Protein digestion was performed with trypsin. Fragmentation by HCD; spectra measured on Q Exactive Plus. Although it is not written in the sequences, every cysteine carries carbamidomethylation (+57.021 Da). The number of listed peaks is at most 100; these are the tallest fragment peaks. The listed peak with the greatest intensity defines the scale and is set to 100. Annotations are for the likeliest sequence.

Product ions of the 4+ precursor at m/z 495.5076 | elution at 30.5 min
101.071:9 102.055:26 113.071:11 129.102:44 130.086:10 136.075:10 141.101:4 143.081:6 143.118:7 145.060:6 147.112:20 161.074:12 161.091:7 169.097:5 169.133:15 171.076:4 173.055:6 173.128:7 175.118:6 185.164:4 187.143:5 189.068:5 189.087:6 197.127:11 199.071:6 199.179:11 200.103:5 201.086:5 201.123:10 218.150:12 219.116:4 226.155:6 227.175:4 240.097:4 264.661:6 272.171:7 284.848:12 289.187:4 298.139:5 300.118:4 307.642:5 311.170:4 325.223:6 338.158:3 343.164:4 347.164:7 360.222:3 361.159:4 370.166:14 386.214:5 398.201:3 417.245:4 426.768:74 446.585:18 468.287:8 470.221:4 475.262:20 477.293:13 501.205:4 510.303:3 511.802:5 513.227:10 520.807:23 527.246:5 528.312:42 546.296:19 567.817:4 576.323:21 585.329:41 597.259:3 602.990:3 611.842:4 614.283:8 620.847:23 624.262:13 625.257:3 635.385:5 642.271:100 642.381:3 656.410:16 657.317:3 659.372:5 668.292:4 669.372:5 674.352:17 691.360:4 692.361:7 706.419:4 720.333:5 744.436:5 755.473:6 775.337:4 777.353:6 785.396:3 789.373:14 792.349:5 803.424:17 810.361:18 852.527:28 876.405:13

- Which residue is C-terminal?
  Lysine (K).

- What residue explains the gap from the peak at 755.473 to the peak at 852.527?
  A residue mass of 97.053, that of proline (P), matches the observed gap of 97.054.

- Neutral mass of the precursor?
  It is 1978.001 Da, since (m/z − 1.00728) × 4 gives that value.

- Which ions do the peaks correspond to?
  y1 147.112, y2 218.150, y3 289.187, y4 360.222, y6 528.312, y6²⁺ 264.661, y7 656.410, y8 755.473, y9 852.527, y9²⁺ 426.768, y9³⁺ 284.848, y10²⁺ 477.293, y11²⁺ 520.807, y12²⁺ 585.329, y13²⁺ 620.847, y14²⁺ 669.372, y14³⁺ 446.585, y18³⁺ 602.990, b2 173.055, b4 398.201, b5 513.227, b6 642.271, b7²⁺ 370.166, b8 810.361, y1-H2O 129.102, y1-NH3 130.086, y2-NH3 201.123, y10-H2O²⁺ 468.287, y11-H2O²⁺ 511.802, y12-H2O²⁺ 576.323, y13-H2O²⁺ 611.842, b6-H2O 624.262, b7-H2O²⁺ 361.159, b8-H2O 792.349, a2 145.060, int(PA-CO) 141.101, int(AA) 143.081, int(ST-CO) 161.091, int(PA) 169.097, int(PV-CO) 169.133, int(ST-H2O) 171.076, int(ST) 189.087, int(PV) 197.127, int(AE) 201.086, int(PK) 226.155, int(EPA) 298.139, int(PAAA) 311.170, int(PVK) 325.223, int(PKDE) 470.221, Imm-E 102.055

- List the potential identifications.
  1. DGPKDEPAESTPVKPAAAAK (confidence 99%)

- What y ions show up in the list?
  y1, y2, y3, y4, y6, y7, y8, y9, y10, y11, y12, y13, y14 and y18.

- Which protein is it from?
  Transcription initiation factor IIF subunit alpha (AXG93_2528s1610, A0A176WQJ6), residues 406 to 425 (not unique: other genes encoding it, 1).

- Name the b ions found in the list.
  b2, b4, b5, b6, b7 and b8.